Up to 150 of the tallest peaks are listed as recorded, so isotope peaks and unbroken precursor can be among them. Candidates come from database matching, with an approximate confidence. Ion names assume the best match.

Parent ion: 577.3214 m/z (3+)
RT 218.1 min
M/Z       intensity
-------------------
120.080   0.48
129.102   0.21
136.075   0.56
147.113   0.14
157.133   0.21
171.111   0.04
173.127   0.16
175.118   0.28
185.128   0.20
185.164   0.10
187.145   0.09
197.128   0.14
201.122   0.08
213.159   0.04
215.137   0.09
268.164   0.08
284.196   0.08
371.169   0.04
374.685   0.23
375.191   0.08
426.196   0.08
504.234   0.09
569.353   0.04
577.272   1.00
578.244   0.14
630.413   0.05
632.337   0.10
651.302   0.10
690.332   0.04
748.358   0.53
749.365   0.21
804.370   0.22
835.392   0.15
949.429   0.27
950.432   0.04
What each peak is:
120.080	imm. F
157.133	internal-AL-CO
171.111	internal-AV
175.118	y1
185.128	internal-AL
185.164	internal-VL-CO
187.145	a2
197.128	b2-H2O
213.159	internal-VL
215.137	b2
268.164	b3-H2O
284.196	internal-LAV
374.685	y6(2+)
375.191	y3
504.234	y4
569.353	b6
651.302	y5
748.358	y6
749.365	y6 13C
835.392	y7
949.429	y8
950.432	y8 13C
Interpretation: LTALAVLVNSPFEAER [99%]
Intensity explained: 56%
Bonds covered: 9 of 15
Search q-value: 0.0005
From protein: Aminopeptidase N (pepN, Q88LB8)
Observed mass: 1728.942 Da

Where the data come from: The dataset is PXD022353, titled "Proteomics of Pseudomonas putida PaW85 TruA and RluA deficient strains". The sample under study is from Pseudomonas putida KT2440. Sample details: strain: PaW85 (KT2440 isogenic); material: whole cells; genotype: truA deletion; medium: M9 glucose + casamino acids; time: mid-log phase. Proteolysis: trypsin. Mass spectrometer: LTQ Orbitrap XL.